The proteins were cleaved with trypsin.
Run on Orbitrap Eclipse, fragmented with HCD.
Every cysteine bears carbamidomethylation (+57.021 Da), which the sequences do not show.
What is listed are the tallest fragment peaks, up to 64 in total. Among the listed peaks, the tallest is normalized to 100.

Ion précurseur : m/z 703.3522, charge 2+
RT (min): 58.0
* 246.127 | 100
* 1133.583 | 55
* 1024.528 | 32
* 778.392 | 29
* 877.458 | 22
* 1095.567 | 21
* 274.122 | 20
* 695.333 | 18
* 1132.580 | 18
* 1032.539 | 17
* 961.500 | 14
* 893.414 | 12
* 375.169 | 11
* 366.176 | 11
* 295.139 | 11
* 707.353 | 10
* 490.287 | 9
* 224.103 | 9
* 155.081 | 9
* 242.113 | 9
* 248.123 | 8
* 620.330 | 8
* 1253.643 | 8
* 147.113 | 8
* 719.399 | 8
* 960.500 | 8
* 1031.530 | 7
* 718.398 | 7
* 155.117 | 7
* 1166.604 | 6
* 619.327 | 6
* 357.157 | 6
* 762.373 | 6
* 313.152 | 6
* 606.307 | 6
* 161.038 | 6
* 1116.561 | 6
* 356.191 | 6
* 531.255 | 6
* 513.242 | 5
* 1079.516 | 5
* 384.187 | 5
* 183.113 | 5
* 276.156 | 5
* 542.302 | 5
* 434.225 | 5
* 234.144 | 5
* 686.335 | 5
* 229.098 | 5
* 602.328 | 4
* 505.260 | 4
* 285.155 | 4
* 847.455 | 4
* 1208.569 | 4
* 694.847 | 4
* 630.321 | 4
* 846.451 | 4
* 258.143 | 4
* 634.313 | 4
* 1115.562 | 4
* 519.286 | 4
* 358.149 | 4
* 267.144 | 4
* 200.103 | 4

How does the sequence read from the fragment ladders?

Precursor: m/z 703.3522; charge: 2+; neutral mass: 1404.690 Da.

y ladder as read from the C-terminus, with water plus a proton (19.018) as the base:
y1 147.113: +128.095 = K
y2 276.156: +129.043 = E
y4 490.287: +214.131 = maybe L/I + T; order not shown
y5 619.327: +129.040 = E
y6 718.398: +99.071 = V
y7 846.451: +128.053 = Q
y8 960.500: +114.049 = N
y9 1031.530: +71.030 = A
y10 1132.580: +101.050 = T
From the last y ion to the intact peptide (MH+): 273.12 = maybe C(+57.02) + L/I, or S + W; order not shown

b series read N-terminus first; origin at a proton (1.007):
b2 274.122: +273.115 = maybe C(+57.02) + L/I, or S + W; order not shown
b3 375.169: +101.047 = T

These singly charged ions give only part of the sequence: [gap 273.115]TANQVE[gap 214.131]EK.

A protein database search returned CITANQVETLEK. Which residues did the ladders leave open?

C[+57.0215]I accounts for the 273.115 gap (calc. 273.115).
TL accounts for the 214.131 gap (calc. 214.132).
Its calculated mass is 1404.692 Da, and the precursor gives 1404.690.

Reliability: secure
Fragment annotation: [(246.127, "a2+"), (274.122, "b2+"), (1132.580, "y10+"), (375.169, "b3+"), (490.287, "y4+"), (147.113, "y1+"), (960.500, "y8+"), (1031.530, "y9+"), (718.398, "y6+"), (619.327, "y5+"), (357.157, "b3-H2O+"), (276.156, "y2+"), (847.455, "y7+ iso1"), (846.451, "y7+"), (258.143, "y2-H2O+"), (1115.562, "y10-NH3+")]
Further peaks fit a co-eluting peptide: QAESVMQDLGSSR (2+, m/z 704.32): b2+ 200.103, y5+ 519.286, y6+ 634.313, y7+ 762.373, y8+ 893.414, y10+ 1079.516